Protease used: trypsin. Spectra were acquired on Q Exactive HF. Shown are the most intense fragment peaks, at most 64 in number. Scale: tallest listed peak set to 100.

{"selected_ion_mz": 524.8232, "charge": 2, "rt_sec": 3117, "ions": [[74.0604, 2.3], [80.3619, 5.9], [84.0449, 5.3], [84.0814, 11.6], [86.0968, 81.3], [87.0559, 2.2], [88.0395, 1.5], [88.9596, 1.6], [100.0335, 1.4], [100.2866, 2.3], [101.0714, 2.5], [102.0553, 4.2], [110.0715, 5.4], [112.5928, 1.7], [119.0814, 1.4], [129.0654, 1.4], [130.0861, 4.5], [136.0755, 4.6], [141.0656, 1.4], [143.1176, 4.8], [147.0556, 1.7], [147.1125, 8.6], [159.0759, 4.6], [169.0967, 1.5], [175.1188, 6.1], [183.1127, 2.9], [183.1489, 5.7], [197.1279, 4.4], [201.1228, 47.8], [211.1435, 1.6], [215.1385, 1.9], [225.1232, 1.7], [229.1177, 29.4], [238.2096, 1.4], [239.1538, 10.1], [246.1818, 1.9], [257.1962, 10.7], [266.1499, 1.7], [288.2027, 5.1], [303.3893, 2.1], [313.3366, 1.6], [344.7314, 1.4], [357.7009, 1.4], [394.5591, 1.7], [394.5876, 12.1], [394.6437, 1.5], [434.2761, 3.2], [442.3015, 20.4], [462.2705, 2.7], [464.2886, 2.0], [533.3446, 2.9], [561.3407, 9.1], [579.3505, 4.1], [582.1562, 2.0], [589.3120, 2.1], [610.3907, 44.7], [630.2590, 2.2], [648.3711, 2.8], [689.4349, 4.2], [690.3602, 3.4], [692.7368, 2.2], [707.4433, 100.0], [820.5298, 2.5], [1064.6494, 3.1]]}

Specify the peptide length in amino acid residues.
10 residues long.

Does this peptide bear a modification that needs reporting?
None to report.

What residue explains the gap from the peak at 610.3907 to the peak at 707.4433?
The observed gap, 97.0526, agrees with the residue mass of proline (P), 97.0528.

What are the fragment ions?
147.1125 y1 +K
246.1818 y2 +V
442.3015 y4 +PV
610.3907 y6 +PA
707.4433 y7 +P
820.5298 y8 +L
229.1177 b2 +DI
130.0861 y1-17
88.0395 a1
201.1228 a2
169.0967 internal PA
183.1489 internal LP-28
197.1279 internal PV
211.1435 internal LP
266.1499 internal PPA
462.2705 internal PPAPV
464.2886 internal PAPVV
561.3407 internal PPAPVV
84.0814 imm. K-17
86.0968 imm. L/I

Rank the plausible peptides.
DILPPAPVVK, very strong, 99%

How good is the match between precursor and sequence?
The m/z calculates to 524.8237, so the error is -0.9 ppm.